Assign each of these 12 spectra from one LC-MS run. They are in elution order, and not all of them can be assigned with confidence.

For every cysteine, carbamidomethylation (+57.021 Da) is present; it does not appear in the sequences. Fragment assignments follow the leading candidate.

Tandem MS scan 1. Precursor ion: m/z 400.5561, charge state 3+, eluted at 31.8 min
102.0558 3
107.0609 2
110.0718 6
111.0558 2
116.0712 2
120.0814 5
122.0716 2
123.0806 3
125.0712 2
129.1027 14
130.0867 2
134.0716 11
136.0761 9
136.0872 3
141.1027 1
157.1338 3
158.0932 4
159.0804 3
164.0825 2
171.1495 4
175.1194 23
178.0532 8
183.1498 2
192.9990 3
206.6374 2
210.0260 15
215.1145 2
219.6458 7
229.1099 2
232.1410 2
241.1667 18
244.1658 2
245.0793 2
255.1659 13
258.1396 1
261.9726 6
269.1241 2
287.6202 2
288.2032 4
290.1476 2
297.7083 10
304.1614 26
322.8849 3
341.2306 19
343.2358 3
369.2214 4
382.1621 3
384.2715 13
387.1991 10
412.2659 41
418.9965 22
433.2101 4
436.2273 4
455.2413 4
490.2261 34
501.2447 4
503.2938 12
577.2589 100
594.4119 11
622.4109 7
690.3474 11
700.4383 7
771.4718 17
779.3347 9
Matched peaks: none
Call: no reliable match

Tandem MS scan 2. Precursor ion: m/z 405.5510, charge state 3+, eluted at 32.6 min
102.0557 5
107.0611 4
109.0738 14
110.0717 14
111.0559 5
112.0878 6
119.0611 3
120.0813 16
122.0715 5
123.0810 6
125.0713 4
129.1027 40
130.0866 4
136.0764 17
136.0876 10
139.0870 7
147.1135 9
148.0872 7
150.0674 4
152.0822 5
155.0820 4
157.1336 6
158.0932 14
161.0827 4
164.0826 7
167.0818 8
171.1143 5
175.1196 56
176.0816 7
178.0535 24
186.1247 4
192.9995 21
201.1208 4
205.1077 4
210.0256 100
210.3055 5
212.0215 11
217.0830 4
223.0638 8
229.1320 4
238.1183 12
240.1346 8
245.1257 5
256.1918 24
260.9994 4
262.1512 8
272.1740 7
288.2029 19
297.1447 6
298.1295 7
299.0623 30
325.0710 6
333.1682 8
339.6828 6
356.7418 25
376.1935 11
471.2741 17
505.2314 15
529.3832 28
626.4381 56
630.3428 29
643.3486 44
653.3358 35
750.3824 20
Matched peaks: none
Call: not identified

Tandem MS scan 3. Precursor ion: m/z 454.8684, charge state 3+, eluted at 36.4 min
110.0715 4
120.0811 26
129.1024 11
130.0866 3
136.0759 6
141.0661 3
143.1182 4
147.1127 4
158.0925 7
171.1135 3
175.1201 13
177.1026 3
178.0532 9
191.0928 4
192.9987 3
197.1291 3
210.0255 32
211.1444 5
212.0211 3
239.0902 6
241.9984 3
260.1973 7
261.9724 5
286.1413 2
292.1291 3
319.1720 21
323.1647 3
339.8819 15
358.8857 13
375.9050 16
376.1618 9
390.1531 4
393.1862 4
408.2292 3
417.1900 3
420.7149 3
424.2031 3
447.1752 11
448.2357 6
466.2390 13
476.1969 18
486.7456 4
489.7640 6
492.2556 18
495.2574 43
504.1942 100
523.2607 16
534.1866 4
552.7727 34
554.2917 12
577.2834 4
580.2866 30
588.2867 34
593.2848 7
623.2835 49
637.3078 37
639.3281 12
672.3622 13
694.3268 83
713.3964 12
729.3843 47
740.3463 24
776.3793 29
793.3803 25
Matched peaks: none
Call: none found

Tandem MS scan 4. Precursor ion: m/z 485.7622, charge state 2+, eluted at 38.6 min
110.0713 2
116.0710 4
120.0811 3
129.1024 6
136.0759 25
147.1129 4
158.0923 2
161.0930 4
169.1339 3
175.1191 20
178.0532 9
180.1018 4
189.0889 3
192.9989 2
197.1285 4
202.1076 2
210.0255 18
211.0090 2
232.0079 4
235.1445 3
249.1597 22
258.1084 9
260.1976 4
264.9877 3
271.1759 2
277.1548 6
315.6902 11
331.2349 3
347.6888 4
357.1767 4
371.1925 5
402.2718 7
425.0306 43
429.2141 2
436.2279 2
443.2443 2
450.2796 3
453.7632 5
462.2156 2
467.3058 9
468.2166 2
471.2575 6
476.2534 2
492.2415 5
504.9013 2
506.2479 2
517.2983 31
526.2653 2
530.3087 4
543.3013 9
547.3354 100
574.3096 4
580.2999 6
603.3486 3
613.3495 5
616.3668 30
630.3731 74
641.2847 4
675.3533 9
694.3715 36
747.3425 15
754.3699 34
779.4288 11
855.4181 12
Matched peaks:
mz,ion
175.1191,y1
450.2796,y3
547.3354,y4
694.3715,y5
347.6888,y5(2+)
277.1548,b2
158.0923,y1-NH3
530.3087,y4-NH3
630.3731,y5-CH4SO
315.6902,y5-CH4SO(2+)
249.1597,a2
453.7632,parent-CH4SO(2+)
120.0811,imm F
136.0759,imm Y
Call: YIM[Oxidation]PFKR (confidence 55%); alternatively another sequence or form (confidence 45%)

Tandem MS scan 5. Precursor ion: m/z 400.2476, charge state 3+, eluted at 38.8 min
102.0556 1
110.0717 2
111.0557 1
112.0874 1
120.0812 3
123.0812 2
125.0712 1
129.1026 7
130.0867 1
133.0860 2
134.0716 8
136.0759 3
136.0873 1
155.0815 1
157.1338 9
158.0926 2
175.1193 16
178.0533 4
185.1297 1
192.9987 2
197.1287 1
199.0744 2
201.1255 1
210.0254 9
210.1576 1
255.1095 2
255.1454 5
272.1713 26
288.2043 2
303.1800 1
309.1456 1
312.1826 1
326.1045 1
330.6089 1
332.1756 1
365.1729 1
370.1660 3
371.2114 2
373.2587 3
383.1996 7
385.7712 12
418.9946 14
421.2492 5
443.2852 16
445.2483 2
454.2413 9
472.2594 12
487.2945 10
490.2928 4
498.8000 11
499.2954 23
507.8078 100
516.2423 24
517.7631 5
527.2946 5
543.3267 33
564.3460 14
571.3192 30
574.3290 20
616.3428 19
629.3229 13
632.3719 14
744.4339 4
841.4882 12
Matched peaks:
mz,ion
175.1193,y1
373.2587,y3
385.7712,y6(2+)
443.2852,y7(2+)
507.8078,y8(2+)
564.3460,y9(2+)
185.1297,b2
158.0926,y1-NH3
498.8000,y8-H2O(2+)
499.2954,y8-NH3(2+)
157.1338,a2
102.0556,imm E
112.0874,imm R-NH3
Call: AIEDRLKVVR (confidence 95%)
Precursor error: +1.3 ppm
Explained intensity: 38%
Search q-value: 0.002
Taxon: Chlamydomonas reinhardtii

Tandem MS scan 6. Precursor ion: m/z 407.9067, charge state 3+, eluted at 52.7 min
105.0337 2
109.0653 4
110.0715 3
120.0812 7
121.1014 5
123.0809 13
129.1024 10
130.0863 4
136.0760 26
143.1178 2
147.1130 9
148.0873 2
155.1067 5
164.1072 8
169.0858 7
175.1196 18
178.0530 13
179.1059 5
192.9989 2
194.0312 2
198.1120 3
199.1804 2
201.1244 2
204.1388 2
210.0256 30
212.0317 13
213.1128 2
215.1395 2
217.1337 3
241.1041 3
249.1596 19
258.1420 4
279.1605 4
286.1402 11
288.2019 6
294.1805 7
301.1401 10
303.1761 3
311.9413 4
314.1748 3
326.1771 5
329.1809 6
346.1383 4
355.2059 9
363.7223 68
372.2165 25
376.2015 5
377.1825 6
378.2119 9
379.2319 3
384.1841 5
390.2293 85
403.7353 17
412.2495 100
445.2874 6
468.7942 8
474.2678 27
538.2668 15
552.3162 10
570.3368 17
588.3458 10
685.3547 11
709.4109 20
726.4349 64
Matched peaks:
mz,ion
175.1196,y1
726.4349,y6
363.7223,y6(2+)
412.2495,y7(2+)
468.7942,y8(2+)
286.1402,b3
709.4109,y6-NH3
355.2059,y6-NH3(2+)
403.7353,y7-NH3(2+)
258.1420,a3
379.2319,internal IPPA
Call: DGIIPPANIRR (confidence 55%); alternatively another sequence or form (confidence 45%)

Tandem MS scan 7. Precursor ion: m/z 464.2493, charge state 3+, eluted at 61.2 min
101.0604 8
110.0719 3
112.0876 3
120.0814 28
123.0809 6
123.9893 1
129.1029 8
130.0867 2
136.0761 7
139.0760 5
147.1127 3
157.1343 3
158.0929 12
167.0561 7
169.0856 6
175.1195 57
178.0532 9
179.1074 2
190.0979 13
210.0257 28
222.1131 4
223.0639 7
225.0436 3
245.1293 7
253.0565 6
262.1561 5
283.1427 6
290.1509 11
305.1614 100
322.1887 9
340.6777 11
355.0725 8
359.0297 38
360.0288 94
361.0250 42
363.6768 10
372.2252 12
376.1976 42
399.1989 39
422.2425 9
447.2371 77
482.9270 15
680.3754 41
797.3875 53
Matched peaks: none
Call: not identified

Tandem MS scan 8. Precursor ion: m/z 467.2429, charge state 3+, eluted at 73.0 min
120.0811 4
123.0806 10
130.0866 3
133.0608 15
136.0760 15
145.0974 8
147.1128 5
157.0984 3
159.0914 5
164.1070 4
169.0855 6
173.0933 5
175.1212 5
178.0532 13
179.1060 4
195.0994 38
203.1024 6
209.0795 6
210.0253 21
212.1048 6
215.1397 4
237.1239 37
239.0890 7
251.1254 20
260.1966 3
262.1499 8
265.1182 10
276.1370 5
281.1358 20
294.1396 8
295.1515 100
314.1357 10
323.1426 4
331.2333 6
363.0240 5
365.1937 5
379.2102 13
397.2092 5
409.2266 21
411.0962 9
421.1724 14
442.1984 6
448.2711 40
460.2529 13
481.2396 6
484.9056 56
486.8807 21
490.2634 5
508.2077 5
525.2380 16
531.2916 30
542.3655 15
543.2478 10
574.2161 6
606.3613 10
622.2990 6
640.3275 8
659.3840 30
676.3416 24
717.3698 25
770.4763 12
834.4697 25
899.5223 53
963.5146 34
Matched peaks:
mz,ion
147.1128,y1
260.1966,y2
331.2333,y3
606.3613,y5
834.4697,y7
963.5146,y8
173.0933,b2
130.0866,y1-NH3
542.3655,y5-CH4SO
770.4763,y7-CH4SO
409.2266,y7-NH3(2+)
899.5223,y8-CH4SO
145.0974,a2
136.0760,imm Y
Call: ATTYEDIM[Oxidation]KALK (confidence 85%); alternatively another sequence or form (confidence 15%)
Precursor error: +0.3 ppm
Explained intensity: 23%
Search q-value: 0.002

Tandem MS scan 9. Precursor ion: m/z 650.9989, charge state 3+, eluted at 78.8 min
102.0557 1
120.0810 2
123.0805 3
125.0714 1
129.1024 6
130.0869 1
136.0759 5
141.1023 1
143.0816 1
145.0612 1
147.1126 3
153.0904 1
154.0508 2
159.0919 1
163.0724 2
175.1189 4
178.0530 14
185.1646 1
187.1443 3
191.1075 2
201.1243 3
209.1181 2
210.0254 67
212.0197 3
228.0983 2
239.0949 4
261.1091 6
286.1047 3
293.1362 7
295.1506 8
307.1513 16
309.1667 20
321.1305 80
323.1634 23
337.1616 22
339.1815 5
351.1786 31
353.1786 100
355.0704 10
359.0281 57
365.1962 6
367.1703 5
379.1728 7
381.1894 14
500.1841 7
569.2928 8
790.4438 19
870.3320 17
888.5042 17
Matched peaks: none
Call: not identified

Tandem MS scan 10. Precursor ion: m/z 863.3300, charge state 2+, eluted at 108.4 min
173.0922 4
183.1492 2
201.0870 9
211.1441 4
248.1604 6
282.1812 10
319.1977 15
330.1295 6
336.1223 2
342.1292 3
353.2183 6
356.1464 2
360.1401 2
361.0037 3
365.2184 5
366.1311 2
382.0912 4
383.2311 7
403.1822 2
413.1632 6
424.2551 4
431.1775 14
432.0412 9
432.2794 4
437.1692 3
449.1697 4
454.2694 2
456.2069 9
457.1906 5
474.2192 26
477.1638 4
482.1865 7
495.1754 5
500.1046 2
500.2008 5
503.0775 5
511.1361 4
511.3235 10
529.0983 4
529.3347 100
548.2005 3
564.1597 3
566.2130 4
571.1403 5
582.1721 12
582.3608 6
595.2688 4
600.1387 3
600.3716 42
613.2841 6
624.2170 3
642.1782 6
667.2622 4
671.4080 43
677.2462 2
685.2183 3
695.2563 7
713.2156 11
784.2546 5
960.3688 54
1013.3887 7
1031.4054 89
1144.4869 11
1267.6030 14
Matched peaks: none
Call: no peptide assigned

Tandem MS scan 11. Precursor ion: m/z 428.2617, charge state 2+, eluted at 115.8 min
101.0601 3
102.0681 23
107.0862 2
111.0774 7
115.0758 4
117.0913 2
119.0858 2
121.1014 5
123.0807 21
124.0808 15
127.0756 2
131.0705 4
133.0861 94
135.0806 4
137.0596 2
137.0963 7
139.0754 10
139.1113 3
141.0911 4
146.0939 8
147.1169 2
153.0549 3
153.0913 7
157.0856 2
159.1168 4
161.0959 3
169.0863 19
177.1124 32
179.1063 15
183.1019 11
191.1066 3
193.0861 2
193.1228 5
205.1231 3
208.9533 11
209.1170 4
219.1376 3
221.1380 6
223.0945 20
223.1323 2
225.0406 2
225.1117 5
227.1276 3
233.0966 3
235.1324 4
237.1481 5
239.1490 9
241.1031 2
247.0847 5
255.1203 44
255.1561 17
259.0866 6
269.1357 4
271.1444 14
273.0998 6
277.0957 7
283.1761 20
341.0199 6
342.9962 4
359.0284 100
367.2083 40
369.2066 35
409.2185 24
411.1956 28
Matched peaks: none
Call: unassigned

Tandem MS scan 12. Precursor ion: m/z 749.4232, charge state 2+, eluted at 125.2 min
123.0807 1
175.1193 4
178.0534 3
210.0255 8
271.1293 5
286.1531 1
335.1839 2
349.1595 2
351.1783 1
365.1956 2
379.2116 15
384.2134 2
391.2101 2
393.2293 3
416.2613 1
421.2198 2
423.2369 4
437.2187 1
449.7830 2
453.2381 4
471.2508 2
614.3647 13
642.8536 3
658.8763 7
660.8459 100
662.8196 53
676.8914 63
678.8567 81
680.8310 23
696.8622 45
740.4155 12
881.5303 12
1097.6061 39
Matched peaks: none
Call: no reliable match

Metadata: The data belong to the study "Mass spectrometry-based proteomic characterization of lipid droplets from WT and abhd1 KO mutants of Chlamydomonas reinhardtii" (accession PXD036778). The sample is from Chlamydomonas reinhardtii. Lipid droplets were isolated from nitrogen-starved Chlamydomonas reinhardtii wild type and two abhd1 insertional knockout mutants. Label-free proteomics compares the LD protein composition between the mutants and wild type, with three replicates each. Recorded for this sample: material: isolated lipid droplets; treatment: nitrogen starvation; genotype: abhd1-2 knockout. The proteins underwent trypsin digestion. Run on Q Exactive HF.